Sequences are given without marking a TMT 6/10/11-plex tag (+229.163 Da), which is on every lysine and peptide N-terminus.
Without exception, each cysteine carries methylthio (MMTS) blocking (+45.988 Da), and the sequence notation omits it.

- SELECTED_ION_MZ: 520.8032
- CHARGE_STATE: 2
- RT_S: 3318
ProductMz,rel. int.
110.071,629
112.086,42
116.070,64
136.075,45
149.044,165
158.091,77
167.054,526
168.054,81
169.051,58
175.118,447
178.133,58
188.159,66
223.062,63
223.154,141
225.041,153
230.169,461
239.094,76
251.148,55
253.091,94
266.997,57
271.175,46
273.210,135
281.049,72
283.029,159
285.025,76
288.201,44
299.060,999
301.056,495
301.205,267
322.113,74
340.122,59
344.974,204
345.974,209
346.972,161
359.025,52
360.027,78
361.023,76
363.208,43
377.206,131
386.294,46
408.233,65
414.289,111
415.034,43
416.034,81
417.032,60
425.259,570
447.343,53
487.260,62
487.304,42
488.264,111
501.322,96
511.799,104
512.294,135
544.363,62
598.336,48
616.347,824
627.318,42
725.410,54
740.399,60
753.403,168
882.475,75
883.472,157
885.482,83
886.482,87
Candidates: {"AISDHIR": 0.99}
Modified residues: only the fixed ones; Molecular formula: C42[13C]4H78N13[15N]O13; Calculated mass: 1039.5977 Da; Error: -5.7 ppm; Matched intensity: 50%; Bonds covered: 6 of 6; Measured neutral mass: 1039.592 Da
Interpreted peaks: y1 (175.118) | y2 (288.201) | y3 (425.259) | y5 (627.318) | y6 (740.399) | b1 (301.205) | b2 (414.289) | b3 (501.322) | b4 (616.347) | b5 (753.403) | b5^2+ (377.206) | y1-NH3 (158.091) | y2-NH3 (271.175) | y3-NH3 (408.233) | b4-H2O (598.336) | a1 (273.210) | a2 (386.294) | a5 (725.410) | p-H2O^2+ (511.799) | p-NH3^2+ (512.294) | HI-CO internal (223.154) | HI internal (251.148) | DH internal (253.091) | SDH-H2O internal (322.113) | SDH internal (340.122) | H immonium (110.071) | R-NH3 immonium (112.086) | whole tag (230.169)

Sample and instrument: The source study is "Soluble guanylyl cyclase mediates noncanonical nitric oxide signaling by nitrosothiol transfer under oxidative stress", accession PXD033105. The study's record names Mus musculus and Rattus norvegicus. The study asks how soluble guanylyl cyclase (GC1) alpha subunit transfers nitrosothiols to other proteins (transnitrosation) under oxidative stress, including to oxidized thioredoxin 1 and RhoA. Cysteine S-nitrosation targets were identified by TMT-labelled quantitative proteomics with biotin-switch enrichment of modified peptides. Peptides were produced with trypsin as the protease. Measurements were performed with Q Exactive HF as the instrument.